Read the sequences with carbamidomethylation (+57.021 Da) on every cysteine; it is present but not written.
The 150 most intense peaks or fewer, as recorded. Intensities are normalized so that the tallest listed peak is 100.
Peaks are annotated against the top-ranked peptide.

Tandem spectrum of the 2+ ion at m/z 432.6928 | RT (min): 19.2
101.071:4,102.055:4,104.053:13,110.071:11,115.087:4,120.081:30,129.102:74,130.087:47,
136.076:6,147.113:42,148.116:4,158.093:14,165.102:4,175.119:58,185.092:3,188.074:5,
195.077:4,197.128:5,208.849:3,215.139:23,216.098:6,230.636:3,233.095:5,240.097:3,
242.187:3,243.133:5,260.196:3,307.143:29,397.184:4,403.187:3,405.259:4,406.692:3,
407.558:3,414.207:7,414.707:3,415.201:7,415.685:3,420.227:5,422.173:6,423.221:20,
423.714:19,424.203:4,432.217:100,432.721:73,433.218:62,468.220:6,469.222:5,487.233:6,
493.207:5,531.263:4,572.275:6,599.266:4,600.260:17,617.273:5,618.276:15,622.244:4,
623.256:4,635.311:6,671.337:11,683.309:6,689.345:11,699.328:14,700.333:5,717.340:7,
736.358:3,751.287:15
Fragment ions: {"129.102": "y1-H2O", "130.087": "y1-NH3", "147.113": "y1", "307.143": "y2", "215.139": "a2", "751.287": "y6", "422.173": "y3", "493.207": "y4", "243.133": "b2", "148.116": "y1 iso1", "622.244": "y5", "102.055": "immonium E"}
Peptide: IEEADCK
Estimated probability: 99%
Alternatives: none
Modifications: only the fixed ones; Precursor error: +1.8 ppm; Precursor neutral mass: 863.371 Da; Residues the ladder does not order: none

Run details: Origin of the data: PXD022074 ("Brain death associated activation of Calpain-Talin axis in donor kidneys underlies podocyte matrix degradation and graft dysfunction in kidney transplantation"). The origin of the sample is Homo sapiens. Recorded for this sample: run type: fraction series; material: kidney cortex biopsy, pooled; fraction: gel slice 07. Proteolytic enzyme: trypsin. Analysis was carried out on Q Exactive HF.